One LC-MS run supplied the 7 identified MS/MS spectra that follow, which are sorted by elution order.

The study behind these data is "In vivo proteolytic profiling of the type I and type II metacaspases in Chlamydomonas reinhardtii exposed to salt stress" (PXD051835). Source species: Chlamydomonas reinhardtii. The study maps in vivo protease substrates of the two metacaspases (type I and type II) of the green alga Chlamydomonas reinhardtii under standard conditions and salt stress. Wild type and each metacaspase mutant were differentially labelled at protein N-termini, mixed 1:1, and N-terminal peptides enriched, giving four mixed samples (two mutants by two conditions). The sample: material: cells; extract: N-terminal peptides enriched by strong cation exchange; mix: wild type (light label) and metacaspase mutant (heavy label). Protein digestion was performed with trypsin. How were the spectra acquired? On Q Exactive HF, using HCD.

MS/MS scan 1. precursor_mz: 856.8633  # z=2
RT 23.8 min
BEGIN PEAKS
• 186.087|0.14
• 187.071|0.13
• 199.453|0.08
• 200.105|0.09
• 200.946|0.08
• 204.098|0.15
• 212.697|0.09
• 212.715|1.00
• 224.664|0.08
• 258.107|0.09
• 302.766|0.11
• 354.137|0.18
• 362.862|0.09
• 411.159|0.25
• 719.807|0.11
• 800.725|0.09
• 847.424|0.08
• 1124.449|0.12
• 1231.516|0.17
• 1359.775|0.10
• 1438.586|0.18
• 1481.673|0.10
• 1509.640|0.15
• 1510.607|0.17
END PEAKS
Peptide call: [Gln->pyro-Glu]-QGGAGGAGGGGREEGQEAQG
Assignment confidence: strong, 90%
Peaks accounted for: 186.087 = y2-H2O, 187.071 = y2-NH3, 204.098 = y2, 258.107 = y3-NH3, 354.137 = b5, 411.159 = b6, 719.807 = b17++, 1124.449 = b14, 1231.516 = y13, 1438.586 = b17, 1509.640 = b18

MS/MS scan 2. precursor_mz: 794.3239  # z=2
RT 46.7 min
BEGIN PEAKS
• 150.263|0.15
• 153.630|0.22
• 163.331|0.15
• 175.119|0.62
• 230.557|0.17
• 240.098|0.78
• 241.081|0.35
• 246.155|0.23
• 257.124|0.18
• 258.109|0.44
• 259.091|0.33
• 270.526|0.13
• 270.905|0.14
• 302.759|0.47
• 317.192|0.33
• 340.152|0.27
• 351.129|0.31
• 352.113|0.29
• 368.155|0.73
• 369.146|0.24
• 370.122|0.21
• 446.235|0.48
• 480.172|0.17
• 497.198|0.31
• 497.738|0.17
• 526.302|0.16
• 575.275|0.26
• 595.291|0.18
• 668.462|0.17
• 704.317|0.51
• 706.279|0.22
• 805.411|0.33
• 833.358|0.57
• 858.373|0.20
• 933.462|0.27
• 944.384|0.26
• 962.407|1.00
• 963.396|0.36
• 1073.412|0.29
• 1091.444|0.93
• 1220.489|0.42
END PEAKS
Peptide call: [Gln->pyro-Glu]-QQQEEEEEEEAAR
Assignment confidence: very strong, 99%
Peaks accounted for: 175.119 = y1, 240.098 = b2, 241.081 = int(EE-H2O), 246.155 = y2, 257.124 = int(QQ), 258.109 = int(QE), 259.091 = int(EE), 317.192 = y3, 351.129 = b3-NH3, 368.155 = b3, 446.235 = y4, 480.172 = b4-NH3, 497.198 = b4, 575.275 = y5, 704.317 = y6, 833.358 = y7, 944.384 = y8-H2O, 962.407 = y8, 1091.444 = y9, 1220.489 = y10

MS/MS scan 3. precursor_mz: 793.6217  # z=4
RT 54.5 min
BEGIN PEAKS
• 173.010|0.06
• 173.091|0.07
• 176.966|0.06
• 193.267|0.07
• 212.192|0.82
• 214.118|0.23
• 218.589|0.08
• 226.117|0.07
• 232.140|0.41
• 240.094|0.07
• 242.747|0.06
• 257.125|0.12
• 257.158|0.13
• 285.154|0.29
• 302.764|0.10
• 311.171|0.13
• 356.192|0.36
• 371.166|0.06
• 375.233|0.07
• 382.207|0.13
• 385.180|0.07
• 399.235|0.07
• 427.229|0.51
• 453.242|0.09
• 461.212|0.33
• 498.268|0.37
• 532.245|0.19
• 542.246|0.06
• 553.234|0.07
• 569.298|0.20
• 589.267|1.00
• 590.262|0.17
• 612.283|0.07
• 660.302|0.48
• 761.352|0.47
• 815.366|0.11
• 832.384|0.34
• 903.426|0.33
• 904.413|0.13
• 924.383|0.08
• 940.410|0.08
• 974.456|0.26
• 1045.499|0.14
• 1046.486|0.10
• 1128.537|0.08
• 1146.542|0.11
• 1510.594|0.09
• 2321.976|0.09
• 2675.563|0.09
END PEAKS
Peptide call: AAAAAAAAGSSSAGQQQQGGQQGATAAAATAGAGGDGR
Assignment confidence: strong, 90%
Peaks accounted for: 173.091 = int(AT), 214.118 = b3, 232.140 = y2, 257.125 = int(QQ), 257.158 = a4, 285.154 = b4, 356.192 = b5, 371.166 = int(QQGG), 385.180 = int(QQQ), 399.235 = a6, 427.229 = b6, 461.212 = y5, 498.268 = b7, 532.245 = y6, 569.298 = b8, 589.267 = y7, 660.302 = y8, 761.352 = y9, 815.366 = y10-NH3, 832.384 = y10, 903.426 = y11, 974.456 = y12, 1045.499 = y13, 1128.537 = y14-H2O, 1146.542 = y14

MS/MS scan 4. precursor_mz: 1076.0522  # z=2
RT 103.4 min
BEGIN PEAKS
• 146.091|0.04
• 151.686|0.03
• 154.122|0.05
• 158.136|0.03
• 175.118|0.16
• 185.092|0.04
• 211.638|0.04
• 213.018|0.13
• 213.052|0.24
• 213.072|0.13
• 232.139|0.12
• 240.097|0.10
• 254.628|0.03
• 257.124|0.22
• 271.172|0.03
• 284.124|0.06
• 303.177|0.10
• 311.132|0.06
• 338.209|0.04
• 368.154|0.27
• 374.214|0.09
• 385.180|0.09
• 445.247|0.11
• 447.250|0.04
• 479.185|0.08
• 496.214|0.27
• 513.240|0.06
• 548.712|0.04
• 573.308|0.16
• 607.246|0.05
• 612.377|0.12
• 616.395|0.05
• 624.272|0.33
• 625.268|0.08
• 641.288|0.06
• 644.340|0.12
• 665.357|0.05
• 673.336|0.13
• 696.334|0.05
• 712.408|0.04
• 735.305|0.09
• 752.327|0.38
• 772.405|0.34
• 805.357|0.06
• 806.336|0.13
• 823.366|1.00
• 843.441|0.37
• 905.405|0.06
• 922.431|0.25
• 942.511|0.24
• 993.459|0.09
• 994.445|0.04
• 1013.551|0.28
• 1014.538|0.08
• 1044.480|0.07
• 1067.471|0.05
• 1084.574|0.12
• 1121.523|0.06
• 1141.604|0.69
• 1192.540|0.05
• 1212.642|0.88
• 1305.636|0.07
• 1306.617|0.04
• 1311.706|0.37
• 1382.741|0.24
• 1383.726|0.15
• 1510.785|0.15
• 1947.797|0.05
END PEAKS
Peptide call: QQQQQQAVAGAAVAGAAGAAAAGR
Assignment confidence: very strong, 99%
Peaks accounted for: 175.118 = y1, 232.139 = y2, 240.097 = b2-NH3, 257.124 = b2, 303.177 = y3, 368.154 = b3-NH3, 374.214 = y4, 385.180 = b3, 445.247 = y5, 496.214 = b4-NH3, 513.240 = b4, 573.308 = y7, 624.272 = b5-NH3, 641.288 = b5, 644.340 = y8, 752.327 = b6-NH3, 772.405 = y10, 823.366 = b7-NH3, 843.441 = y11, 922.431 = b8-NH3, 942.511 = y12, 993.459 = b9-NH3, 1013.551 = y13, 1084.574 = y14, 1121.523 = b11-NH3, 1141.604 = y15, 1212.642 = y16, 1311.706 = y17, 1382.741 = y18, 1510.785 = y19

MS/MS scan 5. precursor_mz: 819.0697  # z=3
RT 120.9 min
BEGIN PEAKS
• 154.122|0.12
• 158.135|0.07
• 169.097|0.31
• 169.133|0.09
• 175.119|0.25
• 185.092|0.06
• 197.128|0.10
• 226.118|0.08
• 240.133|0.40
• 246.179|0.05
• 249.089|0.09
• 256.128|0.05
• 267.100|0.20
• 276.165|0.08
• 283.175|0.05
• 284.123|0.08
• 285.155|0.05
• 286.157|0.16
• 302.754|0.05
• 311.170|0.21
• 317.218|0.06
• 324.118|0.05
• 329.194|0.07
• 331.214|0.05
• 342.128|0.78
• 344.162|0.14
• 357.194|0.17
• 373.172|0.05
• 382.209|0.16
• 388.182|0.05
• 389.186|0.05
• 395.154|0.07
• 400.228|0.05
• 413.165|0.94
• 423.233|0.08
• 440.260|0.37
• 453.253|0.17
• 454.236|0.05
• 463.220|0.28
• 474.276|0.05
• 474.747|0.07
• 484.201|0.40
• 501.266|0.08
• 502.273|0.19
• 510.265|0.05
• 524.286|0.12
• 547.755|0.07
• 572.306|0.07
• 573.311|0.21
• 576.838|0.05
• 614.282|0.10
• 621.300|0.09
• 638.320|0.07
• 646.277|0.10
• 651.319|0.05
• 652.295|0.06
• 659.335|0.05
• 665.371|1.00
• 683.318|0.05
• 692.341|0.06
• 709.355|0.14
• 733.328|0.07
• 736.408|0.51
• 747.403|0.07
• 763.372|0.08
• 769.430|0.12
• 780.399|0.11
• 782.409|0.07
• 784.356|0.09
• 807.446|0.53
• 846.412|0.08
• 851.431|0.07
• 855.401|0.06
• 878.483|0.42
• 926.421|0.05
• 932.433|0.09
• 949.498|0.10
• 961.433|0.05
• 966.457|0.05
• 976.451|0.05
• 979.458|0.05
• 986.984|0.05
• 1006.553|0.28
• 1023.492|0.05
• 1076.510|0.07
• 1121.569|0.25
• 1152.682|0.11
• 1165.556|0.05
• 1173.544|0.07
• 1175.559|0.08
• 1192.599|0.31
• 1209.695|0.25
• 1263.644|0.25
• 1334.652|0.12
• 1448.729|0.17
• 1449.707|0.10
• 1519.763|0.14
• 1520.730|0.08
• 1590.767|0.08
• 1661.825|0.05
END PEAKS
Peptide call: [Acetyl]-SDPAAPAAAAAANAAADGAAAAPQPPAR
Assignment confidence: very strong, 99%
Peaks accounted for: 169.097 = int(PA), 175.119 = y1, 226.118 = int(PQ), 240.133 = int(PAA), 284.123 = int(DPA), 285.155 = int(AAAA), 311.170 = int(AAPA), 324.118 = b3-H2O, 342.128 = b3, 382.209 = int(PAAAA), 395.154 = b4-H2O, 413.165 = b4, 423.233 = y4-NH3, 440.260 = y4, 484.201 = b5, 652.295 = b7, 659.335 = y15-NH3++, 665.371 = y6, 736.408 = y7, 807.446 = y8, 878.483 = y9, 1006.553 = y11, 1121.569 = y12, 1175.559 = y13-NH3, 1192.599 = y13, 1263.644 = y14, 1334.652 = b16, 1448.729 = y16, 1519.763 = y17, 1590.767 = y18, 1661.825 = y19

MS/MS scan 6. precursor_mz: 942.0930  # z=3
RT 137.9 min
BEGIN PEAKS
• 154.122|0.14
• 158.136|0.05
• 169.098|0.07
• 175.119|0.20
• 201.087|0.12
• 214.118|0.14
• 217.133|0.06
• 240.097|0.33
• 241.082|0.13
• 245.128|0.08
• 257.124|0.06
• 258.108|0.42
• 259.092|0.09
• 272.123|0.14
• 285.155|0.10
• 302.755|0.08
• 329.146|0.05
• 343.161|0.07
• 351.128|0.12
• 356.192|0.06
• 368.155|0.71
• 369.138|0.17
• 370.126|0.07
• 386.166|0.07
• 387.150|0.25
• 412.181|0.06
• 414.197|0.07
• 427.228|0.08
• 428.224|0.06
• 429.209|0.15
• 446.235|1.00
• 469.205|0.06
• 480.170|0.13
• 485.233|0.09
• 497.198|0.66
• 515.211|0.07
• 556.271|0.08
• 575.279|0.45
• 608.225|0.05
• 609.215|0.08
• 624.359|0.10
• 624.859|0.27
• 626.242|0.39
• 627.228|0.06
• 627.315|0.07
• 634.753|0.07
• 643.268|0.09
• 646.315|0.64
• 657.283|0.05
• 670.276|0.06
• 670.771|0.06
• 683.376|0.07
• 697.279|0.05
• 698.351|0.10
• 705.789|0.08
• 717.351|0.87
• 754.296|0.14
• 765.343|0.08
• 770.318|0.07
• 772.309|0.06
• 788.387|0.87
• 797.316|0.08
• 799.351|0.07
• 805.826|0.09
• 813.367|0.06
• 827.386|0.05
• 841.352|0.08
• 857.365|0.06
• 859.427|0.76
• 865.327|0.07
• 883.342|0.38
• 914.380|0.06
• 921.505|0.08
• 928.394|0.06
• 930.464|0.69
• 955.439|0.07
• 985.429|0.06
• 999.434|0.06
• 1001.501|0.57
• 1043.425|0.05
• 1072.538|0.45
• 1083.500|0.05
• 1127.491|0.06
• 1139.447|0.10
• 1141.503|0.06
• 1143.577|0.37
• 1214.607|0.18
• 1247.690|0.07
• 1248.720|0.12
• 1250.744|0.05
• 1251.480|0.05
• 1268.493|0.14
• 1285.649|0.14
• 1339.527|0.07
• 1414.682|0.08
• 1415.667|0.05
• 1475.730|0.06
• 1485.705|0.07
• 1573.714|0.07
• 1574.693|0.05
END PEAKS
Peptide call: [Gln->pyro-Glu]-QQQEEQEQQEAAEAAAAAAAAAAEPSSR
Assignment confidence: very strong, 99%
Peaks accounted for: 175.119 = y1, 201.087 = int(EA), 214.118 = int(AAA), 240.097 = b2, 241.082 = int(EE-H2O), 257.124 = int(QQ), 258.108 = int(QE), 259.092 = int(EE), 272.123 = int(EAA), 285.155 = int(AAAA), 329.146 = int(QEA), 343.161 = int(AAEA), 351.128 = b3-NH3, 368.155 = b3, 369.138 = int(QEE-H2O), 386.166 = int(QQE), 387.150 = int(QEE), 428.224 = y4-H2O, 429.209 = y4-NH3, 446.235 = y4, 469.205 = a4, 480.170 = b4-NH3, 497.198 = b4, 515.211 = int(QQEE), 575.279 = y5, 608.225 = b5-H2O, 609.215 = b5-NH3, 626.242 = b5, 646.315 = y6, 717.351 = y7, 754.296 = b6, 788.387 = y8, 859.427 = y9, 865.327 = b7-H2O, 883.342 = b7, 930.464 = y10, 1001.501 = y11, 1072.538 = y12, 1139.447 = b9, 1143.577 = y13, 1214.607 = y14, 1251.480 = b10-NH3, 1268.493 = b10, 1285.649 = y15, 1339.527 = b11, 1414.682 = y16

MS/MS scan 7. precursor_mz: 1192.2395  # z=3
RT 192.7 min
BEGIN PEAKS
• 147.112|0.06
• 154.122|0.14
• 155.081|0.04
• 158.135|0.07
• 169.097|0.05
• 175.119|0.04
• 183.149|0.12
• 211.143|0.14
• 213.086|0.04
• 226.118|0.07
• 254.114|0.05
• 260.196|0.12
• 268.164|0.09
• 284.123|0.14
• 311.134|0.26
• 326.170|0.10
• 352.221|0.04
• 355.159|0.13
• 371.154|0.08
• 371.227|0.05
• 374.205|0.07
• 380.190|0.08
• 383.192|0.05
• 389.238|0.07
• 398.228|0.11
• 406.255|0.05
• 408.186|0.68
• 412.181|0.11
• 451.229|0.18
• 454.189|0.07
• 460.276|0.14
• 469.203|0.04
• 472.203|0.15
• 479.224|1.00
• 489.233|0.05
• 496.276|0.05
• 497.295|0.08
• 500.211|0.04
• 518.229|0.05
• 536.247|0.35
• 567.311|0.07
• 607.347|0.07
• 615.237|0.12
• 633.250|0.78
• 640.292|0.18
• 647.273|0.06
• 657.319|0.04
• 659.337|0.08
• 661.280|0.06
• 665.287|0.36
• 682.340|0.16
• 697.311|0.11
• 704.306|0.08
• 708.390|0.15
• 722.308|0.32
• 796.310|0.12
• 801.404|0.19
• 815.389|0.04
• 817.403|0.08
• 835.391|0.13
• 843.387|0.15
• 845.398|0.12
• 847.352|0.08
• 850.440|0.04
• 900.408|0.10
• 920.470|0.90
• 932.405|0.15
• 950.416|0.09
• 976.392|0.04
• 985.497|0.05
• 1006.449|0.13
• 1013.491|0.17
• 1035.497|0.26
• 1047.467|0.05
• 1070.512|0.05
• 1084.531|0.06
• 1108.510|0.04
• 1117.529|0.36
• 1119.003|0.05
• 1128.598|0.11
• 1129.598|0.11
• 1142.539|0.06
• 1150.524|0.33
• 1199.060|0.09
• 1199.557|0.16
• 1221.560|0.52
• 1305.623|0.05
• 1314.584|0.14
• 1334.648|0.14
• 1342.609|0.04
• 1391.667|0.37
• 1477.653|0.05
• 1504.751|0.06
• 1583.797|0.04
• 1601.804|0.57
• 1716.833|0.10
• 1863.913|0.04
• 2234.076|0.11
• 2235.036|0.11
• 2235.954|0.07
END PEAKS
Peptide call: VNGGPAGEGLDPLYPGESFDPLGLADDPDTFAELK as its M+1 isotope
Assignment confidence: strong, 90%
Peaks accounted for: 147.112 = y1, 155.081 = int(GP), 169.097 = int(PA), 183.149 = int(PL-CO), 211.143 = int(PL), 213.086 = int(DP), 226.118 = int(GPA), 254.114 = b3-NH3, 260.196 = y2, 268.164 = int(PLG), 284.123 = int(PGE), 311.134 = b4-NH3, 326.170 = int(LDP), 355.159 = int(PAGE), 371.154 = int(PGES), 371.227 = y3-H2O, 374.205 = int(PLY), 383.192 = int(GLDP), 389.238 = y3, 408.186 = b5-NH3, 412.181 = int(PAGEG), 460.276 = y4, 479.224 = b6-NH3, 489.233 = int(DPLY), 536.247 = b7-NH3, 567.311 = int(PLGLAD), 607.347 = y5, 633.250 = int(PGESFD), 657.319 = int(PLYPGE), 661.280 = int(PDTFAE), 665.287 = b8-NH3, 708.390 = y6, 722.308 = b9-NH3, 801.404 = y15++, 835.391 = b10-NH3, 920.470 = y8, 950.416 = b11-NH3, 1035.497 = y9, 1047.467 = b12-NH3, 1108.510 = y21-H2O++, 1117.529 = y21++, 1150.524 = y10, 1199.060 = y22++, 1199.557 = y22++ isotope, 1221.560 = y11, 1334.648 = y12, 1391.667 = y13, 1504.751 = y14, 1583.797 = y15-H2O, 1601.804 = y15, 1716.833 = y16, 1863.913 = y17